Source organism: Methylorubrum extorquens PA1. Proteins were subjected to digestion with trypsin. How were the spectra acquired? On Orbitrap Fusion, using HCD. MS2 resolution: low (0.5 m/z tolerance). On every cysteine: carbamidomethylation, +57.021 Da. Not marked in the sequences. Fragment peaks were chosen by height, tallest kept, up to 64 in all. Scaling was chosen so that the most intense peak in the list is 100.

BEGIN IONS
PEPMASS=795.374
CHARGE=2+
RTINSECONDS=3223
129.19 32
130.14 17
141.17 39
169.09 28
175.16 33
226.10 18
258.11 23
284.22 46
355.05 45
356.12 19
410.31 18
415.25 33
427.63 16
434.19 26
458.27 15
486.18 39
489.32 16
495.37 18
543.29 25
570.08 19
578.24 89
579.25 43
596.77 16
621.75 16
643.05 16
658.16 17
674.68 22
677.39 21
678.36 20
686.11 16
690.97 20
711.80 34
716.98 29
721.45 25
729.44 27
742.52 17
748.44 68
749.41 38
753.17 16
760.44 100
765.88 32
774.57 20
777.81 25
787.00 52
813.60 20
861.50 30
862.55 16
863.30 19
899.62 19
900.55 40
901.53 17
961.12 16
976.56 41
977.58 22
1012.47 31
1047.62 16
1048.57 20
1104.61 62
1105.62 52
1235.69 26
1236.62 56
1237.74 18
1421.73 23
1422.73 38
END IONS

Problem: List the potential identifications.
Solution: APGEMGADIAVGSMQR, high

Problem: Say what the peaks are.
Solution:
  175.16 y1 +R
  434.19 y3 +MQ
  578.24 y5 +GS
  677.39 y6 +V
  748.44 y7 +A
  861.50 y8 +I
  976.56 y9 +D
  1047.62 y10 +A
  1104.61 y11 +G
  1235.69 y12 +M
  1421.73 y14 +GE
  711.80 y14^2
  169.09 b2 +AP
  226.10 b3 +G
  355.05 b4 +E
  486.18 b5 +M
  543.29 b6 +G
  729.44 b8 +AD
  1012.47 b11 +IAV
  141.17 a2
  458.27 a5
  579.25 y5 iso1
  749.41 y7 iso1
  862.55 y8 iso1
  977.58 y9 iso1
  1105.62 y11 iso1

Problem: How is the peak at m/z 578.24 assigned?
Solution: The ion observed at m/z 578.24 is y5. It represents the last 5 residues (GSMQR), charge 1+.